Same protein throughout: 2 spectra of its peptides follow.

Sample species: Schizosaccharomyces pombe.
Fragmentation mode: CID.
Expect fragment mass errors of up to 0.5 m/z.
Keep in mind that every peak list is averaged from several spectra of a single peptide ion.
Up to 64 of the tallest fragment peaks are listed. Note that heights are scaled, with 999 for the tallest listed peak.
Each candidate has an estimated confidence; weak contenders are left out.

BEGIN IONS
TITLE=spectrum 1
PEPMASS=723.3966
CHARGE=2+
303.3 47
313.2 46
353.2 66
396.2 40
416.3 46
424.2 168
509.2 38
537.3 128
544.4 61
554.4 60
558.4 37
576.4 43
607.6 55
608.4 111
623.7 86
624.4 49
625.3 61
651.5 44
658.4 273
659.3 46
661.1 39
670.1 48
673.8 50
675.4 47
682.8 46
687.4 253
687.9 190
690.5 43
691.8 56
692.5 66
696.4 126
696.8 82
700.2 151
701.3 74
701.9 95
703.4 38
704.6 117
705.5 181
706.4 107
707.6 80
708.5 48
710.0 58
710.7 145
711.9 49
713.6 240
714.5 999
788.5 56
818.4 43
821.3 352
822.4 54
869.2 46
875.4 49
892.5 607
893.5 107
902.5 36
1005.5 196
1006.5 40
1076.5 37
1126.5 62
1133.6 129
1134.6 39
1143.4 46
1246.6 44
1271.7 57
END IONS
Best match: QAIGAIAYNQLQR (99%)
Annotation:
| m/z | ion |
|---|---|
| 303.3 | y2 |
| 313.2 | b3 |
| 353.2 | b4-NH3 |
| 416.3 | y3 |
| 424.2 | b5-NH3 |
| 537.3 | b6-NH3 |
| 544.4 | y4 |
| 554.4 | b6 |
| 608.4 | b7-NH3 |
| 623.7 | y11^2 |
| 625.3 | b7 |
| 658.4 | y5 |
| 659.3 | y5 13C |
| 714.5 | prec-H2O^2 |
| 788.5 | b8 |
| 821.3 | y6 |
| 822.4 | y6 13C |
| 875.4 | y7-NH3 |
| 892.5 | y7 |
| 893.5 | y7 13C |
| 902.5 | b9 |
| 1005.5 | y8 |
| 1006.5 | y8 13C |
| 1076.5 | y9 |
| 1126.5 | b11-NH3 |
| 1133.6 | y10 |
| 1134.6 | y10 13C |
| 1246.6 | y11 |
| 1271.7 | b12 |

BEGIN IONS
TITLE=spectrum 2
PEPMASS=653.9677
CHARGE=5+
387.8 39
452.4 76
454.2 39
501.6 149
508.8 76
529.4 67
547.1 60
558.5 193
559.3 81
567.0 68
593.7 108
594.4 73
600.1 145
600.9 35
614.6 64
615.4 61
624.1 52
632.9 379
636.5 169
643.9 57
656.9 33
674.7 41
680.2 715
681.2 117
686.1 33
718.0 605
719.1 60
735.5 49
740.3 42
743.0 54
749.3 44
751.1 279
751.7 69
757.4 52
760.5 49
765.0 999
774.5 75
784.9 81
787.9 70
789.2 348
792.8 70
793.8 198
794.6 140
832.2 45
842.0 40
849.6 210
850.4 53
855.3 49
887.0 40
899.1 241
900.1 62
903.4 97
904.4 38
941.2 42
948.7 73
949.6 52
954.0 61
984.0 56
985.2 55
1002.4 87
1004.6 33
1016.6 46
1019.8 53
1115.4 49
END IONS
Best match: LPPHEEALEVLAAVVLAHINVFNLEFRPK (99%)
Annotation:
| m/z | ion |
|---|---|
| 558.5 | b10^2 |
| 632.9 | y16^3 |
| 680.2 | y18^3 |
| 718.0 | y19^3 |
| 735.5 | b14^2 |
| 751.1 | y20^3 |
| 784.9 | b15^2 |
| 789.2 | y6 |
| 793.8 | y21^3 |
| 849.6 | y14^2 |
| 899.1 | y15^2 |
| 903.4 | y7 |
| 904.4 | y7 13C |
| 948.7 | y16^2 |
| 984.0 | y17^2 |
| 1002.4 | b19^2 or b27-H2O^3 |
| 1115.4 | b10 |

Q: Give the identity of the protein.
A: DNA-directed RNA polymerase III subunit RPC2 (rpc2, Q10233).

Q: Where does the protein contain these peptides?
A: LPPHEEALEVLAAVVLAHINVFNLEFRPK (328-356), QAIGAIAYNQLQR (721-733).

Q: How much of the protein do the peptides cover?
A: In residues: 42 of 1165, or 4%.